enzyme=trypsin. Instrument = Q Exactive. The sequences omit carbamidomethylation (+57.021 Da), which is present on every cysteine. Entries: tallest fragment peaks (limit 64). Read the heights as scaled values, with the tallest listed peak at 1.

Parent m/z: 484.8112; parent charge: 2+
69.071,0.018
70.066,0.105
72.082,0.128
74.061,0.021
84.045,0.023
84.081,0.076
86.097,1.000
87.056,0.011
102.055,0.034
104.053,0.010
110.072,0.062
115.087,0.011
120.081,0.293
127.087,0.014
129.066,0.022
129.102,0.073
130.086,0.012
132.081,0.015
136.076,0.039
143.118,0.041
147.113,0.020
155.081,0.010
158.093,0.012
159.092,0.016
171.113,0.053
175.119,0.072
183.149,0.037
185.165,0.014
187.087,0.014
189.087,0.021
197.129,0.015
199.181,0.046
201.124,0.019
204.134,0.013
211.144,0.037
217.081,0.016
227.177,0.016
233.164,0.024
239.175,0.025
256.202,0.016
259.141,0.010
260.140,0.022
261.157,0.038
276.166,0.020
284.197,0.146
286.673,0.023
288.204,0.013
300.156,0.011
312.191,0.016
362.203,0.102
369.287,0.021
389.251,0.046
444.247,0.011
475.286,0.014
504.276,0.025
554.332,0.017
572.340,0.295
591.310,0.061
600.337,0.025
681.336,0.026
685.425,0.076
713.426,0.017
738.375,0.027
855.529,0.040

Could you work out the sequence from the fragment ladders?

A neutral mass of 967.608 Da follows from the precursor at m/z 484.8112 with charge 2+.

y series | from C-terminus | start H2O + H+ (19.018):
y1 147.113: +128.095 = K
y2 204.134: +57.021 = G
y3 261.157: +57.023 = G
y4 362.203: +101.046 = T
y5 475.286: +113.083 = L/I
y6 572.340: +97.054 = P
y7 685.425: +113.085 = L/I
y9 855.529: +170.104 = maybe A + V, or G + L/I; order not shown
From the last y ion to the whole peptide (MH+): 113.09 = L/I

Reading the b ions from the N-terminus, with a proton (1.007) as the start:
b2 171.113: +170.106 = maybe A + V, or G + L/I; order not shown
b3 284.197: +113.084 = L/I

The complement of y 855.529 lies 57.02 from b 171.113: G

For the matched peptide, LGIIPITGGK, the calculated mass is 967.607 Da. The steps do not tell L from I, so the letters chosen there are not shown by the ladders.

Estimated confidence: 0.99
Explained peaks:
- Imm-P, 70.066
- Imm-T, 74.061
- Imm-K-17, 84.081
- Imm-L/I, 86.097
- y1-18, 129.102
- y1-17, 130.086
- a2, 143.118
- y1, 147.113
- b2, 171.113
- int IP-28, 183.149
- int II-28, 199.181
- y2, 204.134
- int IP, 211.144
- int II, 227.177
- a3, 256.202
- y3, 261.157
- b3, 284.197
- y6^2, 286.673
- int PIT, 312.191
- y4, 362.203
- y5, 475.286
- y6-18, 554.332
- y6, 572.340
- y7, 685.425
- y9, 855.529
Looks chimeric with: KLQTEIFSDLTR, charge 3, m/z 484.27; its peaks: y1 175.119, y2 276.166, y3 389.251, y4 504.276, y5 591.310, b5 600.337, y6 738.375